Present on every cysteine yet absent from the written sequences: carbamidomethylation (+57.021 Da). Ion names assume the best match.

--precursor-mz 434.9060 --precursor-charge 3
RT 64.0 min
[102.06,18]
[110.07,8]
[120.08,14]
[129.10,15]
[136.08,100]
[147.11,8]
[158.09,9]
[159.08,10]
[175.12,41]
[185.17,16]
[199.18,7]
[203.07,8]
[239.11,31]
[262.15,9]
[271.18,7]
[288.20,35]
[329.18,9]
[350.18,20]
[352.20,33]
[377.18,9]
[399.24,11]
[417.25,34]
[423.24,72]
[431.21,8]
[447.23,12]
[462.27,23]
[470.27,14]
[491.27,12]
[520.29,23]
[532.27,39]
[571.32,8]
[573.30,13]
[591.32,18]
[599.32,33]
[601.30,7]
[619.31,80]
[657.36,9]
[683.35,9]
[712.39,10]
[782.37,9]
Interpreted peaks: 102.06 immonium E, 158.09 y1-NH3, 175.12 y1, 262.15 y2, 399.24 b3, 462.27 y4, 470.27 b4, 571.32 a5, 573.30 y5-H2O, 591.32 y5, 599.32 b5
Proposed peptide: RLEAELETVSR
ID confidence: high, 99%
Calculated mass: 1301.6939 Da
Mass error: +1.7 ppm
Explained intensity: 23%
Protein match: CAP-Gly domain-containing linker protein 2 (CLIP2, Q9UDT6)
Residues: 876-886
Neutral mass: 1301.696 Da
Order taken from the database: R1-E3, T8-V9
Probable second peptide in the scan: THLAPYSDELR/3 at m/z 434.56, with 239.11 b2, 288.20 y2, 352.20 b3, 417.25 y3, 423.24 b4, 520.29 b5, 532.27 y4, 619.31 y5, 683.35 b6, 782.37 y6

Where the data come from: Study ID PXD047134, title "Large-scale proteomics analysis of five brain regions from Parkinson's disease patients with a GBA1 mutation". The sample was prepared from Homo sapiens. Non-targeted proteomics of post-mortem brain tissue from Parkinson's disease patients with a GBA1 mutation, idiopathic Parkinson's disease patients and matched controls. The study asks how protein levels and pathways differ between these groups across five brain regions. Proteins were digested with trypsin. Fragmentation by HCD; spectra measured on Q Exactive HF.